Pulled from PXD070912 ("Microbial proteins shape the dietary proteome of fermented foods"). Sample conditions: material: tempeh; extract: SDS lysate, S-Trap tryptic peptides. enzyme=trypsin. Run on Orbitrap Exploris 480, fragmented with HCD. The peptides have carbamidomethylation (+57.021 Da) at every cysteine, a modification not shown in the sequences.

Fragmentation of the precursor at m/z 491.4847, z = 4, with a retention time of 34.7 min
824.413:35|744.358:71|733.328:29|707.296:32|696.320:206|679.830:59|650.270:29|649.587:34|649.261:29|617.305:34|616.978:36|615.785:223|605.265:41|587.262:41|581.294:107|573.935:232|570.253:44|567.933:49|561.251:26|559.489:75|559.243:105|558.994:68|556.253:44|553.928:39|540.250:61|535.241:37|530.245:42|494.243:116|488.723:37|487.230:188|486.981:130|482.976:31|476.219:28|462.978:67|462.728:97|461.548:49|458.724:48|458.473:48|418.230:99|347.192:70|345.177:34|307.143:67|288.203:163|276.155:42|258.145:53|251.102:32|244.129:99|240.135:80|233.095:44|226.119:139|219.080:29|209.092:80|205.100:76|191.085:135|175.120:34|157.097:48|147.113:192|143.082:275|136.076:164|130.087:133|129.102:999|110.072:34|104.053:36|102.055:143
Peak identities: 147.113 (y1 +K), 276.155 (y2 +E), 347.192 (y3 +A), 418.230 (y4 +A), 581.294 (y5 +Y), 696.320 (y6 +D), 824.413 (y7 +K), 494.243 (y8^2 +Y), 615.785 (y11^2 +GGE), 679.830 (y12^2 +K), 744.358 (y13^2 +E), 540.250 (y14^3 +M), 573.935 (y15^3 +T), 462.728 (y16^4 +K), 244.129 (b2 +DK), 345.177 (b3 +T), 476.219 (b4 +M), 605.265 (b5 +E), 488.723 (b9^2), 570.253 (b10^2 +Y), 461.548 (b12^3 +KD), 129.102 (y1-H2O), 130.087 (y1-NH3), 258.145 (y2-H2O), 226.119 (b2-H2O), 561.251 (b10-H2O^2), 486.981 (precursor-H2O^4), 487.230 (precursor-NH3^4), 143.082 (internal AA), 205.100 (internal TM-CO), 233.095 (internal TM), 102.055 (E immonium), 104.053 (M immonium), 136.076 (Y immonium), 462.978 (y16^4 iso1)
Shortlist:
- DKTMEKGGEYKDYAAEK (99%)
Molecular formula: C84H131N21O31S; Calculated mass: 1961.9041 Da; Bonds covered: 14 of 16; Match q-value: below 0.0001